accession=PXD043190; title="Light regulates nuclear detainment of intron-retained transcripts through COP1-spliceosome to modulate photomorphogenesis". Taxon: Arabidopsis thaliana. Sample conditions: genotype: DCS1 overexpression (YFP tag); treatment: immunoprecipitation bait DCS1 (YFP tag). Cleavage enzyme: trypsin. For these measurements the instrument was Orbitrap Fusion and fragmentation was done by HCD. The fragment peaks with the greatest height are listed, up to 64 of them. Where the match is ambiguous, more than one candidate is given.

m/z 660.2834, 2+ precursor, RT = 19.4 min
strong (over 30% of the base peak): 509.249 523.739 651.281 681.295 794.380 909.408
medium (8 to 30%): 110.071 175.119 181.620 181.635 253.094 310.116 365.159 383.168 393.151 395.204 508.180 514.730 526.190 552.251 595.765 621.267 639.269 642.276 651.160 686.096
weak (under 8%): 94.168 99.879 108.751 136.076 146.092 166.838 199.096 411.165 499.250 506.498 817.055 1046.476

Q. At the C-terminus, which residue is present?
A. Arginine, symbol R.

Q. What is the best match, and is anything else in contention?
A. ESGHDLGDNGYR 99%

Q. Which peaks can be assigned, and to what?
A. 651.28 is precursor-H2O++, 909.41 is y8+, 681.30 is y6+, 794.38 is y7+, 523.74 is y9++, 509.25 is y4+, 508.18 is b5-H2O+, 595.77 is y11++, 110.07 is immonium H, 552.25 is y10++, 393.15 is b4-H2O+, 526.19 is b5+, 175.12 is y1+, 383.17 is a4+, 395.20 is y3+, 253.09 is internal HD, 621.27 is b6-H2O+, 514.73 is y9-H2O++, 639.27 is b6+, 310.12 is internal GHD, 1046.48 is y9+, 411.17 is b4+, 136.08 is immonium Y

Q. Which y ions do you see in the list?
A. y1, y3, y4, y6, y7, y8, y9, y10 and y11.

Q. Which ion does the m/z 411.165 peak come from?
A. The ion observed at m/z 411.165 is b4+. It represents the first 4 residues (ESGH), charge 1+.